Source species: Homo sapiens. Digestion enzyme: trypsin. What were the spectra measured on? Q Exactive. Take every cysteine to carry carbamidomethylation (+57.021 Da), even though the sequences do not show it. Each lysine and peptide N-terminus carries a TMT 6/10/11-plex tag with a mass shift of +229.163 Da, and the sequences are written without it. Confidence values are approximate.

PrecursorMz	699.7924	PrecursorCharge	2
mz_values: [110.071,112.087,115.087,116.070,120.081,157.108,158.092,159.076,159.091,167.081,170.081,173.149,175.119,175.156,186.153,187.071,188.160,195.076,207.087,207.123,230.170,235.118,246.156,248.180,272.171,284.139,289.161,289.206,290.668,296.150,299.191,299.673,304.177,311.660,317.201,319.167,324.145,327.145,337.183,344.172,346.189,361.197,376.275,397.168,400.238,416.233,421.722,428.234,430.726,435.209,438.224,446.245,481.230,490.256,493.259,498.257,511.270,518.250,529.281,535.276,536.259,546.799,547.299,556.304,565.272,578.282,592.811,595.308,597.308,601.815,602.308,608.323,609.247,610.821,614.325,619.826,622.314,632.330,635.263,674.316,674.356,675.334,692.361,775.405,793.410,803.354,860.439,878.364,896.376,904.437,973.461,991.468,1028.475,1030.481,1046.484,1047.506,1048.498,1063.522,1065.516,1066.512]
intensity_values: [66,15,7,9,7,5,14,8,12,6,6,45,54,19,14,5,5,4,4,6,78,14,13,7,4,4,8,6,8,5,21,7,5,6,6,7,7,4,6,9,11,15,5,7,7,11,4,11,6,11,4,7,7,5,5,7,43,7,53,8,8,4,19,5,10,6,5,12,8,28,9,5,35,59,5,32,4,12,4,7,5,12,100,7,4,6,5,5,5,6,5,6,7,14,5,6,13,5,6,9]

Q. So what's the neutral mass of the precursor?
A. By the relation M = (m/z − 1.00728) × 2, M is 1397.570 Da.

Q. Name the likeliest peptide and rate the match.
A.
1) S(ph)ET(ph)PPHWR | 0.99

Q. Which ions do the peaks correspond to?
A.
imm(H): 110.071
imm(R-17): 112.087
y1-18: 157.108
y1-17: 158.092
imm(W): 159.091
y1: 175.119
whole tag: 230.170
y2-17: 344.172
y2: 361.197
b1: 397.168
b2-98: 428.234
y3-17: 481.230
y3: 498.257
internal-PPHW: 518.250
y4-17: 578.282
y4: 595.308
b3-98: 609.247
y5-17: 675.334
y5: 692.361
y6-98: 775.405
b5-98: 803.354
y7-98: 904.437

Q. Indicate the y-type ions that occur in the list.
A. y1, y2, y3, y4 and y5.